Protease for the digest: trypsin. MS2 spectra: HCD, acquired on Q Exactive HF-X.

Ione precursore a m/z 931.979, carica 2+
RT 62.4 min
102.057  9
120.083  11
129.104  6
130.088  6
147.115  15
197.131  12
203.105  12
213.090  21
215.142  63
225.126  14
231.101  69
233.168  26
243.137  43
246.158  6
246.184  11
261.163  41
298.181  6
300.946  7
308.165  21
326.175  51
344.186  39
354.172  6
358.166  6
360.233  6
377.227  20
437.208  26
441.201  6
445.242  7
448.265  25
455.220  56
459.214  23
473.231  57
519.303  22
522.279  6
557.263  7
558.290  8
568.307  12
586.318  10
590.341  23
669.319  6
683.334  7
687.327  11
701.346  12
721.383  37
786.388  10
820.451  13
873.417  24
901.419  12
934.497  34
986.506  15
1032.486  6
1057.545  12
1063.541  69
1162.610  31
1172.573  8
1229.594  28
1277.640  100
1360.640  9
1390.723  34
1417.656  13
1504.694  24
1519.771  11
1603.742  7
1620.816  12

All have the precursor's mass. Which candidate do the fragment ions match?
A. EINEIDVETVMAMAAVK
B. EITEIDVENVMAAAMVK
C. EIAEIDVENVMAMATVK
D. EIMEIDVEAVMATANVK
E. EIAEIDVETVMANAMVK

Option B. The b and y ions that match come to 8 for A, 20 for B, 4 for C, 4 for D and 6 for E.

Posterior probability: 99%
Fragment assignments:
147.115  y1
246.184  y2
377.227  y3
448.265  y4
519.303  y5
590.341  y6
721.383  y7
820.451  y8
934.497  y9
1063.541  y10
1162.610  y11
1277.640  y12
1390.723  y13
1519.771  y14
1620.816  y15
243.137  b2
344.186  b3
473.231  b4
586.318  b5
701.346  b6
129.104  y1-H2O
130.088  y1-NH3
225.126  b2-H2O
326.175  b3-H2O
455.220  b4-H2O
568.307  b5-H2O
683.334  b6-H2O
102.057  a1
215.142  a2
203.105  internal-TE-CO
213.090  internal-TE-H2O
231.101  internal-TE
358.166  internal-EID
459.214  internal-TEID